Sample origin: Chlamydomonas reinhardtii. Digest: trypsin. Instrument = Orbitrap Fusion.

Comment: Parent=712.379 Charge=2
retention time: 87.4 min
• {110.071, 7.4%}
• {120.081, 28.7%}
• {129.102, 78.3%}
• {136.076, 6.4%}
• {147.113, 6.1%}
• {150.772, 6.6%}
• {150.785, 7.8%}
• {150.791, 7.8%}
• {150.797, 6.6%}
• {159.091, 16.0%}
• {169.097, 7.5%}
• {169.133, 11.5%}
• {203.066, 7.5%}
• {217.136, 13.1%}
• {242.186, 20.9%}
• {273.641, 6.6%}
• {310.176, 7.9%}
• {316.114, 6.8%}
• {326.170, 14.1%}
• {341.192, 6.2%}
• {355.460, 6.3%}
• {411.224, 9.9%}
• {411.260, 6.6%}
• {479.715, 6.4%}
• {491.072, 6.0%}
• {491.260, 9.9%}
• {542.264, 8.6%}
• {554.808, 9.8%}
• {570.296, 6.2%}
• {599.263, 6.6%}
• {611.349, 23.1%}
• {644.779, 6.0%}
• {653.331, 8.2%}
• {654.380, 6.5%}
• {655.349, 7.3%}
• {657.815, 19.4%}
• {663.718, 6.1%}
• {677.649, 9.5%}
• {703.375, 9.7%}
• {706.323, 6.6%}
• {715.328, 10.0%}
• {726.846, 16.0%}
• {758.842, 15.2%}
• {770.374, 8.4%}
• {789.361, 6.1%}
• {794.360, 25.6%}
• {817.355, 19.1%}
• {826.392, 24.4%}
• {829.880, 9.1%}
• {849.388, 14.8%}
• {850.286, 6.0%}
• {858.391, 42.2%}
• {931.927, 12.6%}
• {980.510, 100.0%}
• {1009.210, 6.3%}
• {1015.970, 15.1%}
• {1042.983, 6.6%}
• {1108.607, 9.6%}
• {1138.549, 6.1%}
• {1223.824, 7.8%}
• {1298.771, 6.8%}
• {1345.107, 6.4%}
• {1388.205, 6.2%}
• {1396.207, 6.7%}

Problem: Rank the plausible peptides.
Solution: SDLKPLDIMTYK
Match probability: 0.99
Other candidates: none in contention

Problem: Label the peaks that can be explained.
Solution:
* 129.102 = y1-H2O
* 136.076 = imm(Y)
* 147.113 = y1
* 203.066 = b2
* 310.176 = y2
* 326.170 = internal PLD
* 411.224 = y3
* 542.264 = y4
* 554.808 = y9++
* 570.296 = internal PLDIM
* 611.349 = y10++
* 654.380 = b6
* 655.349 = y5
* 703.375 = parent-H2O++
* 770.374 = y6
* 980.510 = y8
* 1108.607 = y9